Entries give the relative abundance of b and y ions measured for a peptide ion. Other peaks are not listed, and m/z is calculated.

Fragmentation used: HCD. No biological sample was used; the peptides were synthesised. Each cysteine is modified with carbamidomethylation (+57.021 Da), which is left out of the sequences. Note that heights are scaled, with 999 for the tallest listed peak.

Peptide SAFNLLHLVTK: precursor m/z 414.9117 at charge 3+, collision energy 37
> mz = 147.113 | height = 624 | assignment = y1
> mz = 159.076 | height = 858 | assignment = b2
> mz = 248.160 | height = 999 | assignment = y2
> mz = 299.190 | height = 258 | assignment = y5^2
> mz = 306.145 | height = 35 | assignment = b3
> mz = 347.229 | height = 511 | assignment = y3
> mz = 355.732 | height = 101 | assignment = y6^2
> mz = 412.274 | height = 50 | assignment = y7^2
> mz = 420.188 | height = 22 | assignment = b4
> mz = 460.313 | height = 604 | assignment = y4
> mz = 533.272 | height = 15 | assignment = b5
> mz = 597.372 | height = 782 | assignment = y5
> mz = 710.456 | height = 399 | assignment = y6
> mz = 823.540 | height = 114 | assignment = y7
> mz = 937.583 | height = 76 | assignment = y8

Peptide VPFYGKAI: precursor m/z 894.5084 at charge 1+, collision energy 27
> mz = 197.128 | height = 156 | assignment = b2
> mz = 331.234 | height = 162 | assignment = y3
> mz = 344.197 | height = 226 | assignment = b3
> mz = 388.255 | height = 235 | assignment = y4
> mz = 507.260 | height = 273 | assignment = b4
> mz = 551.319 | height = 328 | assignment = y5
> mz = 564.282 | height = 197 | assignment = b5
> mz = 692.377 | height = 999 | assignment = b6
> mz = 698.387 | height = 142 | assignment = y6
> mz = 763.414 | height = 789 | assignment = b7
> mz = 795.440 | height = 456 | assignment = y7

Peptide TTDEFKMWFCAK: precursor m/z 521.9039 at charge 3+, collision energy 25
> mz = 147.113 | height = 37 | assignment = y1
> mz = 203.103 | height = 158 | assignment = b2
> mz = 218.150 | height = 24 | assignment = y2
> mz = 318.130 | height = 19 | assignment = b3
> mz = 356.168 | height = 7 | assignment = y5^2
> mz = 378.181 | height = 31 | assignment = y3
> mz = 485.736 | height = 28 | assignment = y7^2
> mz = 525.249 | height = 85 | assignment = y4
> mz = 559.270 | height = 133 | assignment = y8^2
> mz = 623.791 | height = 77 | assignment = y9^2
> mz = 681.305 | height = 999 | assignment = y10^2
> mz = 711.328 | height = 97 | assignment = y5
> mz = 731.828 | height = 311 | assignment = y11^2
> mz = 842.369 | height = 80 | assignment = y6
> mz = 970.464 | height = 24 | assignment = y7
> mz = 1117.532 | height = 10 | assignment = y8

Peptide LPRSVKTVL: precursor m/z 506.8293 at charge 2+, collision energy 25
> mz = 132.102 | height = 42 | assignment = y1
> mz = 231.170 | height = 131 | assignment = y2
> mz = 332.218 | height = 37 | assignment = y3
> mz = 341.224 | height = 45 | assignment = b6^2
> mz = 391.748 | height = 174 | assignment = b7^2
> mz = 441.282 | height = 999 | assignment = b8^2
> mz = 450.287 | height = 206 | assignment = y8^2
> mz = 460.313 | height = 19 | assignment = y4
> mz = 553.346 | height = 71 | assignment = b5
> mz = 681.441 | height = 358 | assignment = b6
> mz = 782.488 | height = 132 | assignment = b7
> mz = 899.567 | height = 17 | assignment = y8

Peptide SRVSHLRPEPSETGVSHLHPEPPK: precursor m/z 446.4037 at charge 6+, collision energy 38
> mz = 147.113 | height = 390 | assignment = y1
> mz = 171.113 | height = 30 | assignment = y3^2
> mz = 244.140 | height = 87 | assignment = b2
> mz = 244.166 | height = 632 | assignment = y2
> mz = 284.154 | height = 183 | assignment = b5^2
> mz = 284.160 | height = 183 | assignment = y5^2
> mz = 341.218 | height = 999 | assignment = y3
> mz = 343.209 | height = 35 | assignment = b3
> mz = 352.690 | height = 21 | assignment = y6^2
> mz = 354.865 | height = 226 | assignment = b9^3
> mz = 387.216 | height = 259 | assignment = b10^3
> mz = 409.232 | height = 41 | assignment = y7^2
> mz = 416.227 | height = 80 | assignment = b11^3
> mz = 418.746 | height = 144 | assignment = b7^2
> mz = 430.241 | height = 135 | assignment = b4
> mz = 467.272 | height = 45 | assignment = b8^2
> mz = 470.261 | height = 59 | assignment = y4
> mz = 477.761 | height = 40 | assignment = y8^2
> mz = 521.277 | height = 69 | assignment = y9^2
> mz = 531.794 | height = 799 | assignment = b9^2
> mz = 567.314 | height = 163 | assignment = y5
> mz = 570.812 | height = 30 | assignment = y10^2
> mz = 580.320 | height = 97 | assignment = b10^2
> mz = 623.836 | height = 341 | assignment = b11^2
> mz = 680.384 | height = 59 | assignment = b6
> mz = 688.357 | height = 292 | assignment = b12^2
> mz = 704.373 | height = 50 | assignment = y6
> mz = 735.382 | height = 37 | assignment = b20^3
> mz = 767.392 | height = 155 | assignment = b14^2
> mz = 817.457 | height = 54 | assignment = y7
> mz = 860.442 | height = 56 | assignment = b16^2

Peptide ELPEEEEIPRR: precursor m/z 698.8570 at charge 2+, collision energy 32
> mz = 175.119 | height = 146 | assignment = y1
> mz = 243.134 | height = 37 | assignment = b2
> mz = 331.220 | height = 3 | assignment = y2
> mz = 335.703 | height = 17 | assignment = y5^2
> mz = 340.187 | height = 7 | assignment = b3
> mz = 400.225 | height = 50 | assignment = y6^2
> mz = 428.273 | height = 82 | assignment = y3
> mz = 464.746 | height = 105 | assignment = y7^2
> mz = 469.229 | height = 6 | assignment = b4
> mz = 529.267 | height = 16 | assignment = y8^2
> mz = 541.357 | height = 78 | assignment = y4
> mz = 577.794 | height = 999 | assignment = y9^2
> mz = 598.272 | height = 9 | assignment = b5
> mz = 634.336 | height = 209 | assignment = y10^2
> mz = 670.399 | height = 38 | assignment = y5
> mz = 727.314 | height = 34 | assignment = b6
> mz = 799.442 | height = 35 | assignment = y6
> mz = 856.357 | height = 17 | assignment = b7
> mz = 928.485 | height = 23 | assignment = y7
> mz = 969.441 | height = 7 | assignment = b8
> mz = 1057.527 | height = 18 | assignment = y8
> mz = 1154.580 | height = 79 | assignment = y9
> mz = 1222.595 | height = 31 | assignment = b10

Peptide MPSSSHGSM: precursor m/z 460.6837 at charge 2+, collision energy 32
> mz = 150.058 | height = 446 | assignment = y1
> mz = 229.101 | height = 78 | assignment = b2
> mz = 237.090 | height = 120 | assignment = y2
> mz = 294.112 | height = 84 | assignment = y3
> mz = 342.642 | height = 40 | assignment = b7^2
> mz = 386.158 | height = 151 | assignment = b8^2
> mz = 395.163 | height = 999 | assignment = y8^2
> mz = 431.171 | height = 358 | assignment = y4
> mz = 518.203 | height = 150 | assignment = y5
> mz = 605.235 | height = 260 | assignment = y6
> mz = 692.267 | height = 803 | assignment = y7
> mz = 771.309 | height = 191 | assignment = b8
> mz = 789.320 | height = 997 | assignment = y8

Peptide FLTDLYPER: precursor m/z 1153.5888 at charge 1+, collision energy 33
> mz = 175.119 | height = 262 | assignment = y1
> mz = 261.160 | height = 65 | assignment = b2
> mz = 362.207 | height = 22 | assignment = b3
> mz = 401.214 | height = 194 | assignment = y3
> mz = 477.234 | height = 172 | assignment = b4
> mz = 564.278 | height = 100 | assignment = y4
> mz = 590.318 | height = 102 | assignment = b5
> mz = 677.362 | height = 999 | assignment = y5
> mz = 753.382 | height = 60 | assignment = b6
> mz = 792.389 | height = 36 | assignment = y6
> mz = 893.436 | height = 20 | assignment = y7
> mz = 1006.520 | height = 19 | assignment = y8

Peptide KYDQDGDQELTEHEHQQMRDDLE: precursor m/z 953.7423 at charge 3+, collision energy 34
> mz = 148.060 | height = 147 | assignment = y1
> mz = 261.145 | height = 74 | assignment = y2
> mz = 292.166 | height = 289 | assignment = b2
> mz = 407.193 | height = 381 | assignment = b3
> mz = 586.262 | height = 122 | assignment = y9^2
> mz = 647.299 | height = 359 | assignment = y5
> mz = 650.278 | height = 206 | assignment = b5
> mz = 719.312 | height = 376 | assignment = y11^2
> mz = 778.340 | height = 333 | assignment = y6
> mz = 780.334 | height = 110 | assignment = b13^2
> mz = 783.834 | height = 102 | assignment = y12^2
> mz = 822.326 | height = 258 | assignment = b7
> mz = 834.358 | height = 198 | assignment = y13^2
> mz = 890.900 | height = 221 | assignment = y14^2
> mz = 906.399 | height = 450 | assignment = y7
> mz = 955.421 | height = 115 | assignment = y15^2
> mz = 1019.450 | height = 202 | assignment = y16^2
> mz = 1034.457 | height = 521 | assignment = y8
> mz = 1076.964 | height = 96 | assignment = y17^2
> mz = 1079.428 | height = 211 | assignment = b9
> mz = 1105.474 | height = 362 | assignment = y18^2
> mz = 1162.988 | height = 161 | assignment = y19^2
> mz = 1171.516 | height = 999 | assignment = y9
> mz = 1192.512 | height = 90 | assignment = b10
> mz = 1284.531 | height = 109 | assignment = y21^2
> mz = 1300.559 | height = 285 | assignment = y10
> mz = 1437.618 | height = 209 | assignment = y11

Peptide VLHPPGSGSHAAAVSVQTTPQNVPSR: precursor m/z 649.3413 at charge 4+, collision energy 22
> mz = 359.204 | height = 287 | assignment = y3
> mz = 399.217 | height = 919 | assignment = y7^2
> mz = 449.741 | height = 124 | assignment = y8^2
> mz = 456.905 | height = 13 | assignment = b15^3
> mz = 458.272 | height = 47 | assignment = y4
> mz = 485.249 | height = 24 | assignment = b10^2
> mz = 489.928 | height = 41 | assignment = b16^3
> mz = 500.265 | height = 22 | assignment = y9^2
> mz = 520.767 | height = 28 | assignment = b11^2
> mz = 532.615 | height = 82 | assignment = b17^3
> mz = 556.286 | height = 43 | assignment = b12^2
> mz = 564.294 | height = 38 | assignment = y10^2
> mz = 566.297 | height = 140 | assignment = b18^3
> mz = 572.315 | height = 85 | assignment = y5
> mz = 591.804 | height = 66 | assignment = b13^2
> mz = 636.329 | height = 34 | assignment = y19^3
> mz = 641.339 | height = 221 | assignment = b14^2
> mz = 684.855 | height = 237 | assignment = b15^2
> mz = 700.374 | height = 37 | assignment = y6
> mz = 713.031 | height = 23 | assignment = b22^3
> mz = 734.389 | height = 113 | assignment = b16^2
> mz = 746.054 | height = 123 | assignment = b23^3
> mz = 797.426 | height = 999 | assignment = y7
> mz = 798.418 | height = 599 | assignment = b17^2
> mz = 832.430 | height = 24 | assignment = y25^3
> mz = 832.431 | height = 24 | assignment = b9
> mz = 848.942 | height = 79 | assignment = b18^2
> mz = 881.963 | height = 61 | assignment = y17^2
> mz = 898.474 | height = 69 | assignment = y8
> mz = 899.466 | height = 142 | assignment = b19^2
> mz = 999.522 | height = 81 | assignment = y9
> mz = 1127.580 | height = 10 | assignment = y10

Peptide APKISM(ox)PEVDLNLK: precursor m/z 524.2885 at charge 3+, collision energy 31
> mz = 147.113 | height = 158 | assignment = y1
> mz = 169.097 | height = 112 | assignment = b2
> mz = 260.197 | height = 100 | assignment = y2
> mz = 297.192 | height = 75 | assignment = b3
> mz = 322.675 | height = 180 | assignment = b6^2
> mz = 371.202 | height = 23 | assignment = b7^2
> mz = 374.240 | height = 128 | assignment = y3
> mz = 410.276 | height = 65 | assignment = b4
> mz = 435.723 | height = 144 | assignment = b8^2
> mz = 464.261 | height = 645 | assignment = y8^2
> mz = 487.324 | height = 264 | assignment = y4
> mz = 497.308 | height = 179 | assignment = b5
> mz = 537.779 | height = 14 | assignment = y9^2
> mz = 602.351 | height = 598 | assignment = y5
> mz = 644.344 | height = 602 | assignment = b6
> mz = 701.419 | height = 999 | assignment = y6
> mz = 701.884 | height = 112 | assignment = y12^2
> mz = 741.396 | height = 18 | assignment = b7
> mz = 750.411 | height = 191 | assignment = y13^2
> mz = 830.462 | height = 205 | assignment = y7
> mz = 870.439 | height = 82 | assignment = b8
> mz = 927.515 | height = 600 | assignment = y8
> mz = 1161.582 | height = 25 | assignment = y10

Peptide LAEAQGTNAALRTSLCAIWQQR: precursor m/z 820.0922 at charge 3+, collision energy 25
> mz = 175.119 | height = 41 | assignment = y1
> mz = 185.128 | height = 403 | assignment = b2
> mz = 303.178 | height = 34 | assignment = y2
> mz = 314.171 | height = 296 | assignment = b3
> mz = 365.703 | height = 9 | assignment = y5^2
> mz = 385.208 | height = 223 | assignment = b4
> mz = 431.236 | height = 50 | assignment = y3
> mz = 481.237 | height = 29 | assignment = y7^2
> mz = 513.267 | height = 160 | assignment = b5
> mz = 537.779 | height = 15 | assignment = y8^2
> mz = 570.288 | height = 21 | assignment = b6
> mz = 598.823 | height = 20 | assignment = b12^2
> mz = 617.315 | height = 184 | assignment = y4
> mz = 649.347 | height = 16 | assignment = b13^2
> mz = 671.336 | height = 25 | assignment = b7
> mz = 692.863 | height = 18 | assignment = b14^2
> mz = 709.870 | height = 88 | assignment = y11^2
> mz = 730.399 | height = 73 | assignment = y5
> mz = 749.405 | height = 21 | assignment = b15^2
> mz = 766.412 | height = 78 | assignment = y12^2
> mz = 801.437 | height = 70 | assignment = y6
> mz = 801.930 | height = 105 | assignment = y13^2
> mz = 829.420 | height = 34 | assignment = b16^2
> mz = 837.449 | height = 93 | assignment = y14^2
> mz = 856.416 | height = 33 | assignment = b9
> mz = 864.939 | height = 37 | assignment = b17^2
> mz = 894.470 | height = 172 | assignment = y15^2
> mz = 921.481 | height = 69 | assignment = b18^2
> mz = 927.453 | height = 11 | assignment = b10
> mz = 944.994 | height = 170 | assignment = y16^2
> mz = 961.467 | height = 107 | assignment = y7
> mz = 973.505 | height = 999 | assignment = y17^2
> mz = 1014.520 | height = 14 | assignment = b19^2
> mz = 1037.534 | height = 515 | assignment = y18^2
> mz = 1040.537 | height = 9 | assignment = b11
> mz = 1073.053 | height = 407 | assignment = y19^2
> mz = 1074.551 | height = 84 | assignment = y8
> mz = 1078.549 | height = 15 | assignment = b20^2
> mz = 1137.574 | height = 243 | assignment = y20^2
> mz = 1161.583 | height = 11 | assignment = y9
> mz = 1173.093 | height = 74 | assignment = y21^2
> mz = 1262.631 | height = 10 | assignment = y10
> mz = 1384.718 | height = 12 | assignment = b14

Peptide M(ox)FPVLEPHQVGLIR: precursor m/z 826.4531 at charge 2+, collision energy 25
> mz = 175.119 | height = 29 | assignment = y1
> mz = 288.203 | height = 12 | assignment = y2
> mz = 295.111 | height = 128 | assignment = b2
> mz = 392.164 | height = 32 | assignment = b3
> mz = 401.287 | height = 3 | assignment = y3
> mz = 411.751 | height = 3 | assignment = y7^2
> mz = 458.309 | height = 48 | assignment = y4
> mz = 460.277 | height = 27 | assignment = y8^2
> mz = 491.232 | height = 87 | assignment = b4
> mz = 524.799 | height = 5 | assignment = y9^2
> mz = 557.377 | height = 31 | assignment = y5
> mz = 581.341 | height = 49 | assignment = y10^2
> mz = 604.316 | height = 84 | assignment = b5
> mz = 630.875 | height = 4 | assignment = y11^2
> mz = 679.401 | height = 999 | assignment = y12^2
> mz = 685.436 | height = 31 | assignment = y6
> mz = 733.359 | height = 160 | assignment = b6
> mz = 752.935 | height = 42 | assignment = y13^2
> mz = 822.494 | height = 24 | assignment = y7
> mz = 919.547 | height = 578 | assignment = y8
> mz = 967.471 | height = 13 | assignment = b8
> mz = 1048.590 | height = 216 | assignment = y9
> mz = 1095.529 | height = 16 | assignment = b9
> mz = 1161.674 | height = 157 | assignment = y10
> mz = 1194.598 | height = 22 | assignment = b10
> mz = 1260.742 | height = 38 | assignment = y11
> mz = 1357.795 | height = 266 | assignment = y12
> mz = 1364.703 | height = 4 | assignment = b12
> mz = 1477.787 | height = 18 | assignment = b13
> mz = 1504.863 | height = 3 | assignment = y13